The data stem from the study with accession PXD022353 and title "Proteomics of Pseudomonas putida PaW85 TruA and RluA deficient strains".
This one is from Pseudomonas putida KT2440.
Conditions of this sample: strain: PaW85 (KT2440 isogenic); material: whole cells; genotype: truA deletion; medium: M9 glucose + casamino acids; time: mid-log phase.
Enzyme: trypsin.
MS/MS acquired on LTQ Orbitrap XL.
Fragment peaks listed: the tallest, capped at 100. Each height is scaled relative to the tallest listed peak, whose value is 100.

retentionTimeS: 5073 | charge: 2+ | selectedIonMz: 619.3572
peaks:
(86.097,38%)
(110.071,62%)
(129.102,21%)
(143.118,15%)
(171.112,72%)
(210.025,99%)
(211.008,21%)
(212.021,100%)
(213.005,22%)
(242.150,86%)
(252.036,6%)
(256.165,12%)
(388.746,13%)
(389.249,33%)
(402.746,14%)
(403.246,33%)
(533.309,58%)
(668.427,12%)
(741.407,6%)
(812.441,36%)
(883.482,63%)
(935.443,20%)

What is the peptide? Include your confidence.
VAALAAAHPAFAK [confident, 99%]

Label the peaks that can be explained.
y5 at 533.309 | y7 at 741.407 | y8 at 812.441 | y9 at 883.482 | b2 at 171.112 | b3 at 242.150 | y1-H2O at 129.102 | a2 at 143.118 | AAL internal at 256.165 | imm(L/I) at 86.097 | imm(H) at 110.071

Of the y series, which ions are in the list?
y5, y7, y8 and y9.

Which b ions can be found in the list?
b2 and b3.

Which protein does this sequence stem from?
Maleylacetoacetate isomerase (hmgC, Q88E49), residues 186 to 198.

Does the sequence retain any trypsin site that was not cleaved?
Zero missed sites.